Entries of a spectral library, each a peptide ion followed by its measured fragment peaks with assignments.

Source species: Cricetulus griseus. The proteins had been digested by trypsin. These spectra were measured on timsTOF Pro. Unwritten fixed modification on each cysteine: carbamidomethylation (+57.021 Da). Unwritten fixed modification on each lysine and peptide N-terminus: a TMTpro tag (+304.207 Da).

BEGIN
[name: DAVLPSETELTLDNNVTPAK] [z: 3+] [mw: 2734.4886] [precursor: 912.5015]
703.4290 ... 1000 <b4>
619.4090 ... 729 <y3>
720.4540 ... 571 <y4>
253.2440 ... 544
259.2640 ... 522
265.2840 ... 521
261.2700 ... 480
255.2500 ... 479
590.3470 ... 408 <b3>
1228.6379 ... 239 <b9-H2O>
185.0960 ... 131
819.5200 ... 131 <y5>
1916.9860 ... 120 <b15>
1099.6550 ... 112
167.0840 ... 111
740.3500 ... 105
397.1740 ... 96
187.1460 ... 80
2717.4651 ... 76
1460.7870 ... 73 <b11>
1899.9630 ... 69 <b15-NH3>
451.3200 ... 67 <y1>
157.1000 ... 64
1117.5990 ... 62 <b8>
425.1830 ... 62
337.2390 ... 61
1359.7679 ... 60
640.3040 ... 59
998.5520 ... 58 <b7-H2O>
1008.5340 ... 55 <y16-NH3++>
1016.5560 ... 55 <b7>
1784.9440 ... 54 <b14-H2O>
624.3270 ... 54
281.2470 ... 50
898.5320 ... 50
197.1020 ... 48
1444.7700 ... 47
702.4360 ... 47 <y4-H2O>
522.3550 ... 45 <y2>
279.1420 ... 44
423.1240 ... 44
544.2300 ... 43
618.4060 ... 42
986.4750 ... 41
999.5090 ... 38
902.4690 ... 37
758.3850 ... 35
778.4530 ... 35
1200.6500 ... 35
1010.0270 ... 34
463.2840 ... 32 <a2>
215.1410 ... 32
491.2790 ... 31 <b2>
420.2400 ... 29 <b1>
851.4460 ... 29
1162.6340 ... 29 <y8>
1527.8719 ... 28
296.1340 ... 27
360.7350 ... 26 <y4++>
1424.7230 ... 26
657.2970 ... 24
201.1250 ... 24 <internal VT>
719.4440 ... 24
222.1240 ... 24
END
Reliability: 99%